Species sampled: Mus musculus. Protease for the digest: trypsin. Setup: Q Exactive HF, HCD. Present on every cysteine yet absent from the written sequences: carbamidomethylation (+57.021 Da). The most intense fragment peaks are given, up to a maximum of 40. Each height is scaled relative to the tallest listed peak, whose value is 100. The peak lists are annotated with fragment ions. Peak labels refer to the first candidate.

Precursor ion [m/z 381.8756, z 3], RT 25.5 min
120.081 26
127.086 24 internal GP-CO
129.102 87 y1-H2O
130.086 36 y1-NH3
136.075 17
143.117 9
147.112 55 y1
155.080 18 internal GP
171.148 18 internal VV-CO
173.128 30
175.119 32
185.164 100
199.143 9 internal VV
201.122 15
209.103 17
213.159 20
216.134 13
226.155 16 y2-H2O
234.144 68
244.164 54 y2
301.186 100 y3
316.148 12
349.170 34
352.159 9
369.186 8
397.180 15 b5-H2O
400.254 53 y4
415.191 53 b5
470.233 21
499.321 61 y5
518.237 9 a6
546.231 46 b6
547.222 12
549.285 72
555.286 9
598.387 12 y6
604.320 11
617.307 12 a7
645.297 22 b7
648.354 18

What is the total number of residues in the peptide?
Residues: 12.

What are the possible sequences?
KGGGDMVVVGPK [near certain, 99%]

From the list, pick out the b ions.
b5, b6 and b7.

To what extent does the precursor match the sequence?
Error in ppm: -5.9 (calculated m/z 381.8779).

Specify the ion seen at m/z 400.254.
The peak at m/z 400.254 is assigned to y4, which represents the last 4 residues (VGPK), charge 1+.

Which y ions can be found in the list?
y1, y2, y3, y4, y5 and y6.